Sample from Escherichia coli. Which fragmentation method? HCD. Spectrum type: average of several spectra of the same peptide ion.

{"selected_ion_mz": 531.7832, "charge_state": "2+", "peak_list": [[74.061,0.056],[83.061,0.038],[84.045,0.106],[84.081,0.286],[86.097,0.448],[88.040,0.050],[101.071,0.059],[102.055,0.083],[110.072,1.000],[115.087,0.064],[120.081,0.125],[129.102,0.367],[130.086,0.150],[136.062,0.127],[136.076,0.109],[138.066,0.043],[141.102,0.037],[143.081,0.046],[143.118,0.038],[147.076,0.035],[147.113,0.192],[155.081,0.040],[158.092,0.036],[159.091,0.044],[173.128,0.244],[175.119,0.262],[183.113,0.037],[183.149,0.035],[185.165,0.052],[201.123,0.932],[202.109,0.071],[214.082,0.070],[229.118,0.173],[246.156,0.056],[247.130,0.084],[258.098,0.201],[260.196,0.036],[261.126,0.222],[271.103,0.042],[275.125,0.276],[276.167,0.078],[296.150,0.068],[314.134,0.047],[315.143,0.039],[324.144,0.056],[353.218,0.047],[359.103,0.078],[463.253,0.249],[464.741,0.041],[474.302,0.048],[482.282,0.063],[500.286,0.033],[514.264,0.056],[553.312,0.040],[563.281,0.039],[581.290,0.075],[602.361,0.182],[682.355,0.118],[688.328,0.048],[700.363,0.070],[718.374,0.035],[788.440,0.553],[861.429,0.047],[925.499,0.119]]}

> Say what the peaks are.
y1 +R (175.12), y4 +VLS (474.30), y5 +Q (602.36), y6 +W (788.44), y7 +H (925.50), y7^2 (463.25), b2 +HH (275.13), b5 +WQV (688.33), y1-17 (158.09), a2 (247.13), imm(Q-17) (84.05), imm(L/I) (86.10), imm(Q) (101.07), imm(H) (110.07), imm(W) (159.09)

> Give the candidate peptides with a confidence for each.
HHWQVLSR
Probability correct: 99%

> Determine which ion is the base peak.
The ion observed at m/z 110.072 is imm(H). It represents the immonium ion of histidine.